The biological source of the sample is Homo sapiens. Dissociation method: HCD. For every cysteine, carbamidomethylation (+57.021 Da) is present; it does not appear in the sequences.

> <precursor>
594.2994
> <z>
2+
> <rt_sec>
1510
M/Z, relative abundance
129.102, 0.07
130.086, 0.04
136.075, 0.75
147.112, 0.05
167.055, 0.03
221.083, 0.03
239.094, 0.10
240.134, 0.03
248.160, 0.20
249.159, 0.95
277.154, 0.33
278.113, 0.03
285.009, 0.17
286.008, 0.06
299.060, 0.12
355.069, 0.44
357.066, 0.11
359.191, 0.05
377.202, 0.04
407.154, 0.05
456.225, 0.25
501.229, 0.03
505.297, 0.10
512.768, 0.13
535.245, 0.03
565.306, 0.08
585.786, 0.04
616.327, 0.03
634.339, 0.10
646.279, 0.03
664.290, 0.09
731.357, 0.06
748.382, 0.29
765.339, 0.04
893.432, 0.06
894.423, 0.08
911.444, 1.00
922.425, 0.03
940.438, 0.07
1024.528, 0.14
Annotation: y1 at 147.112, y2 at 248.160, y3 at 377.202, y4 at 505.297, y5 at 634.339, y6 at 748.382, y7 at 911.444, y7^2+ at 456.225, y8 at 1024.528, y8^2+ at 512.768, b2 at 277.154, b7 at 940.438, y1-H2O at 129.102, y1-NH3 at 130.086, y3-H2O at 359.191, y5-H2O at 616.327, y6-NH3 at 731.357, y7-H2O at 893.432, y7-NH3 at 894.423, b7-H2O at 922.425, a2 at 249.159, precursor-NH3^2+ at 585.786, int. YN at 278.113, int. YNE at 407.154, int. NEKE at 501.229, Imm-Y at 136.075
Best candidate: YLYNEKETK
Assignment confidence: secure
Formula: C54H82N12O18; Monoisotopic mass: 1186.5870 Da; Share of listed intensity explained: 78%; Cleavages seen: 8 of 8; Protein match: Polyprenol dehydrogenase (DHRSX, Q8N5I4); Protein's organism: Homo sapiens